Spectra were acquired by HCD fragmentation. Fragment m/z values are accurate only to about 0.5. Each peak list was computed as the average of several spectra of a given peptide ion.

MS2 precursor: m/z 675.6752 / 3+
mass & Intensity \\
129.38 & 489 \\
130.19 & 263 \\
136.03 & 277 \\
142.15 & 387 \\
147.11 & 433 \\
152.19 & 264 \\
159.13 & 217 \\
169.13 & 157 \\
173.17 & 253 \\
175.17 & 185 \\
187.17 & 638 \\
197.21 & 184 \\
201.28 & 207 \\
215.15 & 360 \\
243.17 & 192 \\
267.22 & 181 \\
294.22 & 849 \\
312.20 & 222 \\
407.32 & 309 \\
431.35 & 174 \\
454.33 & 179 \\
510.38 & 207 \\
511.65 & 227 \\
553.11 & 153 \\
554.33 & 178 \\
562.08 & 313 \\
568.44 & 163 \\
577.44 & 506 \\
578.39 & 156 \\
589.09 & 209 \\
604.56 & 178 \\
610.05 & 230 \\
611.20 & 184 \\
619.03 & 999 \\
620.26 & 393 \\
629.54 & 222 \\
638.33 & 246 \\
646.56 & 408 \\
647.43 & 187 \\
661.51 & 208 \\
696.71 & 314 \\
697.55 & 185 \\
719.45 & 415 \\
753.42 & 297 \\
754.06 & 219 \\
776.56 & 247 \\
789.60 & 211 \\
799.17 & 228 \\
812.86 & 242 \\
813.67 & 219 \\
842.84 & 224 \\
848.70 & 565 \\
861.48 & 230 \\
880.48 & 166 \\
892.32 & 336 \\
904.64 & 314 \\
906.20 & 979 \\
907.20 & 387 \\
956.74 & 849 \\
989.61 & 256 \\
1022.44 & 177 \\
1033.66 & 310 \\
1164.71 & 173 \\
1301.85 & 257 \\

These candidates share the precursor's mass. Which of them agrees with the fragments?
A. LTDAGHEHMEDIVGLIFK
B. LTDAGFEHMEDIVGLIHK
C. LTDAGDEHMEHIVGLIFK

Result: A, LTDAGHEHMEDIVGLIFK. Looking at matched b and y ions, we get 18 for A, 10 for B and 12 for C.

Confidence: near certain, 99%
Peak annotations: b11++ 619.03, y16++ 906.20, y2 294.22, y17++ 956.74, a2 187.17, y15++ 848.70, y5 577.44, y1 147.11, b2 215.15, y8 904.64, y9 1033.66, y3 407.32, b14++ 753.42, y11 1301.85, y17+++ 638.33, y14++ 812.86, b8 861.48, b3-H2O 312.20, y7 789.60, b4++ 201.28, b2-H2O 197.21, y16+++ 604.56, b8++ 431.35, y10 1164.71, y5 13C 578.39